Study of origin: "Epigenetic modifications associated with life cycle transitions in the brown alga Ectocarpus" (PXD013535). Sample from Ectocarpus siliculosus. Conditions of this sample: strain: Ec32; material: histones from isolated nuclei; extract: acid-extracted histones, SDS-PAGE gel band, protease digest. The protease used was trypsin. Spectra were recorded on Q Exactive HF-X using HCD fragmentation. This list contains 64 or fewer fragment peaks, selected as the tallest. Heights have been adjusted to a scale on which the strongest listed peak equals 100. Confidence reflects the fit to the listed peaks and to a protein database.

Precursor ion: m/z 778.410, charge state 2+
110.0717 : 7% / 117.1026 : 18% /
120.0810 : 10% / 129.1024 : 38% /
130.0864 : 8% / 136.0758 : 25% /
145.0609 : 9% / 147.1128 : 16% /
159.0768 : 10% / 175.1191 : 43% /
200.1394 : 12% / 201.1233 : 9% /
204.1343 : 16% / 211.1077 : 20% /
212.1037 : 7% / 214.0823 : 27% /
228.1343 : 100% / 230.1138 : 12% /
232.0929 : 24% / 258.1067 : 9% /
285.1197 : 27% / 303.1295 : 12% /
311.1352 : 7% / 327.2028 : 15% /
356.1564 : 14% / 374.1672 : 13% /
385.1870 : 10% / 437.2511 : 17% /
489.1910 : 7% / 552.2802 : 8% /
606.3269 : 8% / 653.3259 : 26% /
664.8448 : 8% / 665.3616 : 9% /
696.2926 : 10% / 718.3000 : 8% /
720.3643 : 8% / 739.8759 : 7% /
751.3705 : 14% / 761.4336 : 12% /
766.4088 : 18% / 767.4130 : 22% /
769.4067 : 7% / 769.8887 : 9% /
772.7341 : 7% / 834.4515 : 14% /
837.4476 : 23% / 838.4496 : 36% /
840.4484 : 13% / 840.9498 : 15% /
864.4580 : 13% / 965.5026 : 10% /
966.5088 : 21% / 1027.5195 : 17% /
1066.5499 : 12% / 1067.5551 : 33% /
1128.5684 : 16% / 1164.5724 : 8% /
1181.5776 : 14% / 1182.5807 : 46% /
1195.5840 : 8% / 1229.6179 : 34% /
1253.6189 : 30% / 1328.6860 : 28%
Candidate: VQVTTYIFREDGK
Conf.: very strong, 99%
Elemental formula: C70H110N18O22
Calculated monoisotopic mass: 1554.8042 Da
Bond coverage: 8 of 12
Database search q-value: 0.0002
Fragment ions:
110.0717 : 7% (none) / 117.1026 : 18% (none) /
120.0810 : 10% (immonium F) / 129.1024 : 38% (y1-H2O) /
130.0864 : 8% (y1-NH3) / 136.0758 : 25% (immonium Y) /
145.0609 : 9% (none) / 147.1128 : 16% (y1) /
159.0768 : 10% (none) / 175.1191 : 43% (none) /
200.1394 : 12% (a2) / 201.1233 : 9% (none) /
204.1343 : 16% (y2) / 211.1077 : 20% (b2-NH3) /
212.1037 : 7% (none) / 214.0823 : 27% (none) /
228.1343 : 100% (b2) / 230.1138 : 12% (none) /
232.0929 : 24% (none) / 258.1067 : 9% (none) /
285.1197 : 27% (none) / 303.1295 : 12% (none) /
311.1352 : 7% (none) / 327.2028 : 15% (b3) /
356.1564 : 14% (none) / 374.1672 : 13% (none) /
385.1870 : 10% (none) / 437.2511 : 17% (none) /
489.1910 : 7% (none) / 552.2802 : 8% (none) /
606.3269 : 8% (none) / 653.3259 : 26% (none) /
664.8448 : 8% (y11++) / 665.3616 : 9% (none) /
696.2926 : 10% (none) / 718.3000 : 8% (none) /
720.3643 : 8% (y12-NH3++) / 739.8759 : 7% (none) /
751.3705 : 14% (y6) / 761.4336 : 12% (none) /
766.4088 : 18% (none) / 767.4130 : 22% (none) /
769.4067 : 7% (precursor-H2O++) / 769.8887 : 9% (precursor-NH3++) /
772.7341 : 7% (none) / 834.4515 : 14% (none) /
837.4476 : 23% (none) / 838.4496 : 36% (none) /
840.4484 : 13% (none) / 840.9498 : 15% (none) /
864.4580 : 13% (y7) / 965.5026 : 10% (none) /
966.5088 : 21% (none) / 1027.5195 : 17% (y8) /
1066.5499 : 12% (none) / 1067.5551 : 33% (none) /
1128.5684 : 16% (y9) / 1164.5724 : 8% (none) /
1181.5776 : 14% (none) / 1182.5807 : 46% (none) /
1195.5840 : 8% (none) / 1229.6179 : 34% (y10) /
1253.6189 : 30% (none) / 1328.6860 : 28% (y11)
Probably mixed in: SGSAADTQAITDYVR (2+), giving b2 145.0609, y1 175.1191, b3 232.0929, b4 303.1295, b5 374.1672, y3 437.2511, b6 489.1910, y4 552.2802, y5 653.3259, b8 718.3000, y6 766.4088, y7 837.4476, y8 965.5026, y9 1066.5499, y10 1181.5776